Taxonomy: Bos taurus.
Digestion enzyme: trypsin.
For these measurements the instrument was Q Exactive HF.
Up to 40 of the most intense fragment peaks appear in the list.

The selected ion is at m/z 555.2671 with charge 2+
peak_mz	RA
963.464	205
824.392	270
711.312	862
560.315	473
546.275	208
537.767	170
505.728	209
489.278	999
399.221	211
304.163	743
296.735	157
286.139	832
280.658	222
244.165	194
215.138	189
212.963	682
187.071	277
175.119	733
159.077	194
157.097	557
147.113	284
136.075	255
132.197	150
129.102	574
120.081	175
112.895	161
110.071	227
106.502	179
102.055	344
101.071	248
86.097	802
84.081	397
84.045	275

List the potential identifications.
VGELC(triox)AGKER
Match confidence: 90%

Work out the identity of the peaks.
imm. E-H2O at 84.045; imm. K-NH3 at 84.081; imm. L/I at 86.097; imm. E at 102.055; a2 at 129.102; b2 at 157.097; GE-CO internal at 159.077; y1 at 175.119; GE internal at 187.071; y5++ at 280.658; b3 at 286.139; y2 at 304.163; b4 at 399.221; y4 at 489.278; y9++ at 505.728; y5 at 560.315; y6 at 711.312; y7 at 824.392

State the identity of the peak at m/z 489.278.
The ion y4 gives the peak at m/z 489.278; it corresponds to the last 4 residues (GKER), charge 1+.